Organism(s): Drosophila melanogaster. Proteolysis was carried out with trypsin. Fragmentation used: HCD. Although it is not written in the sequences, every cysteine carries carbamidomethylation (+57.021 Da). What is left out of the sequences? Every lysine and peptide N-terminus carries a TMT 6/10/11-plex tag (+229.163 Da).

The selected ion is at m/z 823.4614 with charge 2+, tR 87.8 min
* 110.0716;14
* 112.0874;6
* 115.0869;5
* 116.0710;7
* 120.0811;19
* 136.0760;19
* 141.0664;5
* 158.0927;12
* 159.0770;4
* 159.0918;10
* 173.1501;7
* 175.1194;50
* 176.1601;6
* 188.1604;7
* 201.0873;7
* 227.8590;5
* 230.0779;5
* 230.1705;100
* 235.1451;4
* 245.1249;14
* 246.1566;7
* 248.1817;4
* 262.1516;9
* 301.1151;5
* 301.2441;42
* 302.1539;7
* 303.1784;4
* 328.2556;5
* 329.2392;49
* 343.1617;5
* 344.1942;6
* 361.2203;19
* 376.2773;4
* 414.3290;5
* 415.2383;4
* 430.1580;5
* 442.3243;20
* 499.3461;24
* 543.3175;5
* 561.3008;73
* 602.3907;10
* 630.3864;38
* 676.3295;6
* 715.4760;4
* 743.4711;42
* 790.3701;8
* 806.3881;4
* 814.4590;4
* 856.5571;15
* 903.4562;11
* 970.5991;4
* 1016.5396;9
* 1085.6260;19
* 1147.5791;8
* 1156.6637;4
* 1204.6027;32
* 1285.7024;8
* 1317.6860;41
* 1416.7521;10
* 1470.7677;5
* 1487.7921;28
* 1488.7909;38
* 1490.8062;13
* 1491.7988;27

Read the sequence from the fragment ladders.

The uncharged mass of the precursor at m/z 823.4614 (2+) is 1644.908 Da.

y ions, from the C-terminus, starting at water plus a proton (19.018):
y1 175.1194: +156.1016 = R
y2 262.1516: +87.0322 = S
y3 361.2203: +99.0687 = V
y5 561.3008: +200.0805 = a gap (could be A + E, in either order)
y6 676.3295: +115.0287 = D
y7 790.3701: +114.0406 = N
y8 903.4562: +113.0861 = L/I
y9 1016.5396: +113.0834 = L/I
y10 1147.5791: +131.0395 = M
y11 1204.6027: +57.0236 = G
y12 1317.6860: +113.0833 = L/I
Gap between the last y ion and the whole peptide (MH+): 328.23 = V with the terminal +229.16

With a proton (1.007) as the starting point, the b ladder from the N-terminus reads:
b1 329.2392: +328.2319 = V with the terminal +229.16
b2 442.3243: +113.0851 = L/I
b3 499.3461: +57.0218 = G
b4 630.3864: +131.0403 = M
b5 743.4711: +113.0847 = L/I
b6 856.5571: +113.0860 = L/I
b7 970.5991: +114.0420 = N
b8 1085.6260: +115.0269 = D
b9 1156.6637: +71.0377 = A
b10 1285.7024: +129.0387 = E
Final b -> MH+ less water: 342.20 = residues not identified by this step

The peptide in the match is VLGMLLNDAEVSR, at 1644.907 Da by calculation. Note that the steps do not separate L from I.

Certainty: almost certain, 99%
Fragment ions: imm R-NH3 112.0874 | y1-NH3 158.0927 | y1 175.1194 | internal AE 201.0873 | internal ND 230.0779 | whole tag 230.1705 | y2-NH3 245.1249 | y2 262.1516 | internal NDA 301.1151 | a1 301.2441 | internal LGM 302.1539 | b1 329.2392 | internal LND 343.1617 | y3-NH3 344.1942 | y3 361.2203 | a2 414.3290 | internal LGML 415.2383 | internal NDAE 430.1580 | b2 442.3243 | b3 499.3461 | y5 561.3008 | a4 602.3907 | b4 630.3864 | y6 676.3295 | a5 715.4760 | b5 743.4711 | y7 790.3701 | parent-H2O^2 814.4590 | b6 856.5571 | y8 903.4562 | b7 970.5991 | y9 1016.5396 | b8 1085.6260 | y10 1147.5791 | b9 1156.6637 | y11 1204.6027 | b10 1285.7024 | y12 1317.6860